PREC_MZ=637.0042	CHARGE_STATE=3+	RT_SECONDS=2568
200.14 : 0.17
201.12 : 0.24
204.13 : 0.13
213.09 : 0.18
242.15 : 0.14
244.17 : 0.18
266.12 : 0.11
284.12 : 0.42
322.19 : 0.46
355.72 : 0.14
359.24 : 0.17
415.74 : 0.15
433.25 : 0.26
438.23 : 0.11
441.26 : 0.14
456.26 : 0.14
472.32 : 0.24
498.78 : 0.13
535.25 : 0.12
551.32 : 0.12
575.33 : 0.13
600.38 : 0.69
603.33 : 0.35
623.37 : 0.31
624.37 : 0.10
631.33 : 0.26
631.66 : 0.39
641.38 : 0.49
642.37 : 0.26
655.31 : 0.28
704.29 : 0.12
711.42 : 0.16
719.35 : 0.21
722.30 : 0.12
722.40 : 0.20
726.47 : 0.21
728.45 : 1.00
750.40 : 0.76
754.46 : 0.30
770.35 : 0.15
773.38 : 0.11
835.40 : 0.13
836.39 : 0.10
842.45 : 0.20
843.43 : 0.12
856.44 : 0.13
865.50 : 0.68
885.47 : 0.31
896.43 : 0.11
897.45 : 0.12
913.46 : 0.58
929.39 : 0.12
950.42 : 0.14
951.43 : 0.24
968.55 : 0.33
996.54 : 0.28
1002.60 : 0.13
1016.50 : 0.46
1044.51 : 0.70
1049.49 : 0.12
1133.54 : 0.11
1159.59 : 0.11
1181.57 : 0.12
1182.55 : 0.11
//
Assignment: RGELFFYMHQQIIAR (confident, 99%)
Chemical formula: C88H133N25O21S | Calculated mass: 1907.9829 Da | Explained intensity: 55% | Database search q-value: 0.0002 | Observed mass: 1907.991 Da | Order not fixed by the main ion series: R1-L4, I13-R15
Peak annotations:
QI internal: 242.15
HQ internal: 266.12
y3: 359.24
y7^2: 433.25
b4: 456.26
y4: 472.32
y8^2: 498.78
a5: 575.33
y5: 600.38
b5: 603.33
parent-NH3^3: 631.33
parent-NH3^3 isotope: 631.66
b10^2: 655.31
y6-NH3: 711.42
b11^2: 719.35
a6: 722.40
y6: 728.45
b6: 750.40
y7: 865.50
b7-NH3: 896.43
b7: 913.46
y8: 996.54
a8: 1016.50
b8: 1044.51
y9: 1159.59
b9: 1181.57

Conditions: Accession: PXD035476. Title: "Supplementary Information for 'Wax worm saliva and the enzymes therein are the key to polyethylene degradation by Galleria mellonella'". Derived from Galleria mellonella. Sample conditions: material: saliva; time: larva; medium: beeswax. Proteolysis: trypsin. Spectra were acquired on Q Exactive HF.